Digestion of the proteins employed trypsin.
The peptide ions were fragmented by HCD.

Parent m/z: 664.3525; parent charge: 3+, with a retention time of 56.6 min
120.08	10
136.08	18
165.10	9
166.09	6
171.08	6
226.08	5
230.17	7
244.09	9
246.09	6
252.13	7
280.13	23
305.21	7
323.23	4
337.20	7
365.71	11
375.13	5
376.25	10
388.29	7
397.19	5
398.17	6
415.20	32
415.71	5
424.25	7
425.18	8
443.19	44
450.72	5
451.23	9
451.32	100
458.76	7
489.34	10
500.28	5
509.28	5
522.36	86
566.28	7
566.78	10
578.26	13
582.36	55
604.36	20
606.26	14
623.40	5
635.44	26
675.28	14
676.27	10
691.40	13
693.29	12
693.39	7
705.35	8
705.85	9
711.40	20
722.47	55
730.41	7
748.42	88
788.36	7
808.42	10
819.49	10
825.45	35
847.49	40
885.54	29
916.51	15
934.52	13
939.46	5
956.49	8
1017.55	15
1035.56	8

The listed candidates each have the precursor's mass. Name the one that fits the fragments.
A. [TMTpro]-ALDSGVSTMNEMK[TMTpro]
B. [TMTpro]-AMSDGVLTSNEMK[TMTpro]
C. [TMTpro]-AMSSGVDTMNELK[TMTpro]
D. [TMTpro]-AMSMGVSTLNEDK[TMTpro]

A fits best.

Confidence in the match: confident, 99%
Matched peaks: y1 +K[TMTpro] = 451.32 | y2 +M = 582.36 | y3 +E = 711.40 | y4 +N = 825.45 | y5 +M = 956.49 | b1 +[TMTpro]-A = 376.25 | b2 +L = 489.34 | b3 +D = 604.36 | b4 +S = 691.40 | b5 +G = 748.42 | b6 +V = 847.49 | b7 +S = 934.52 | b8 +T = 1035.56 | y3-H2O = 693.39 | y4-NH3 = 808.42 | y5-NH3 = 939.46 | b5-H2O = 730.41 | b7-H2O = 916.51 | b8-H2O = 1017.55 | a6 = 819.49 | internal NE-H2O = 226.08 | internal NE = 244.09 | internal MN = 246.09 | internal MNE = 375.13 | cleaved tag = 305.21